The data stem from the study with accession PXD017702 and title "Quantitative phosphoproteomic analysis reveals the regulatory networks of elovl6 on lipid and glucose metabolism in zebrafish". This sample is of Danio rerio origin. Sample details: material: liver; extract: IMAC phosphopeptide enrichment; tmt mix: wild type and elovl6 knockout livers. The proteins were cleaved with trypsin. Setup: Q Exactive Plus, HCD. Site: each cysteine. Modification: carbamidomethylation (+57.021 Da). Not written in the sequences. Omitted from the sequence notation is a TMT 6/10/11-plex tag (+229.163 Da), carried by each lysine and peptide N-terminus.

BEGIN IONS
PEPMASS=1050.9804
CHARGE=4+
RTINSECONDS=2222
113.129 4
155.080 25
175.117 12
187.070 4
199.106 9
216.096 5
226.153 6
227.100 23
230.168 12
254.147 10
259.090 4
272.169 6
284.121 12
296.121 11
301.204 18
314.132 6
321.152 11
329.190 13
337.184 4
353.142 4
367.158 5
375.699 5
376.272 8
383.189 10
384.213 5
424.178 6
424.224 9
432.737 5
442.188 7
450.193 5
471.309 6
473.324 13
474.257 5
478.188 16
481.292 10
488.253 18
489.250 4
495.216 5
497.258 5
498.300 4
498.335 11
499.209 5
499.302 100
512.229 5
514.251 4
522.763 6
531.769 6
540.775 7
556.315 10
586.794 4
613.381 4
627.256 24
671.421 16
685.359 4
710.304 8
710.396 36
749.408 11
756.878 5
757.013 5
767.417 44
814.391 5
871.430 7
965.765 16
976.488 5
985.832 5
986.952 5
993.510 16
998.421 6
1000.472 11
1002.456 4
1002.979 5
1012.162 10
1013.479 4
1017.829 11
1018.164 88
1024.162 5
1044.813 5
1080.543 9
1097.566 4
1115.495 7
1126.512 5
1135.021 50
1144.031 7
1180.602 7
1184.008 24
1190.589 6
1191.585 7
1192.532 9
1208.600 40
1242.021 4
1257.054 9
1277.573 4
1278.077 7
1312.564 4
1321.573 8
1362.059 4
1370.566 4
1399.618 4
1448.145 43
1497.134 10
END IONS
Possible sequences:
* APTPNGPESQPGVEEDPAEKEEGS(ph)DDEWEQVGPR (confidence 99%)
Modified residues: phosphorylation on S24
Share of listed intensity explained: 63%
Bond coverage: 17 of 33
Protein: Ubiquitin carboxyl-terminal hydrolase (usp10, A0A0R4IVE2)
Residues: 620-653
Organism: Danio rerio
Peaks accounted for: {"int(GP)": 155.08, "y1": 175.12, "int(EG)": 187.07, "int(PT)": 199.11, "int(SQ)": 216.10, "int(PE)": 227.10, "whole tag": 230.17, "int(PGV)": 254.15, "int(EE)": 259.09, "y2": 272.17, "int(GPE)": 284.12, "int(PES-H2O)": 296.12, "b1": 301.20, "int(PES)": 314.13, "y3": 329.19, "int(PGVE)": 383.19, "int(PESQ)": 442.19, "a3": 471.31, "b3-H2O": 481.29, "int(PNGPE)": 495.22, "b3": 499.30, "int(PGVEE)": 512.23, "y5": 556.32, "int(PGVEED)": 627.26, "y6": 685.36, "b5": 710.40, "b6-H2O": 749.41, "b6": 767.42, "y7": 871.43, "b8-NH3": 976.49, "b8": 993.51, "y24+++": 998.42, "y8": 1000.47, "b9": 1080.54, "y9": 1115.50, "y18-H3PO4++": 1135.02, "a10": 1180.60, "y18++": 1184.01, "b10-H2O": 1190.59, "b10-H2O isotope": 1191.59, "y19-H3PO4++": 1192.53, "b10": 1208.60, "y20-H3PO4++": 1257.05, "y21-H3PO4++": 1321.57, "y21-NH3++": 1362.06, "y21++": 1370.57, "y23-H3PO4++": 1399.62, "y24-H3PO4++": 1448.15, "y24++": 1497.13}